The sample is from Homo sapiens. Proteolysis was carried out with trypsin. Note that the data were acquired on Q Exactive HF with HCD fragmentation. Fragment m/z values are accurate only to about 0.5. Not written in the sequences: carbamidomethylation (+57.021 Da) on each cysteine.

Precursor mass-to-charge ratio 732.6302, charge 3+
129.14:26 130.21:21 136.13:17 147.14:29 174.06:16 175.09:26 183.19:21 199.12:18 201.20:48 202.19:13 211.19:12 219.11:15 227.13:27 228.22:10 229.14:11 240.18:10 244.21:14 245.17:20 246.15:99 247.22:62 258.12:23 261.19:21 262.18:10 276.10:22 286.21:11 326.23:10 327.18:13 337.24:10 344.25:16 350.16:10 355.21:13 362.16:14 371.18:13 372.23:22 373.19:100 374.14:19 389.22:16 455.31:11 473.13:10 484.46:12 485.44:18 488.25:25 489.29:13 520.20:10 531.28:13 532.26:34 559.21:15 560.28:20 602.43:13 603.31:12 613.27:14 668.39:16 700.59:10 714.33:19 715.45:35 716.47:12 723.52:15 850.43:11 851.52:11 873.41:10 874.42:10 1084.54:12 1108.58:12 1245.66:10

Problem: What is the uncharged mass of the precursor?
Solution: The m/z less the proton mass (1.00728), all multiplied by 3, is 2194.869 Da.

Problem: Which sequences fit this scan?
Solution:
1) MDDDSYSHHSGLEYADPEK, firm, 99%

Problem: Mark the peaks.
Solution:
| m/z | ion |
|---|---|
| 129.14 | y1-H2O+ |
| 136.13 | imm. Y |
| 147.14 | y1+ |
| 219.11 | a2+ |
| 229.14 | b2-H2O+ |
| 258.12 | y2-H2O+ |
| 276.10 | y2+ |
| 355.21 | y3-H2O+ |
| 362.16 | b3+ |
| 373.19 | y3+ |
| 374.14 | y3+ isotope |
| 488.25 | y4+ |
| 559.21 | y5+ |
| 1108.58 | y10+ |
| 1245.66 | y11+ |

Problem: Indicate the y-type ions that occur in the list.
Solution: y1, y2, y3, y4, y5, y10 and y11.

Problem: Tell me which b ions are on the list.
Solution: b3.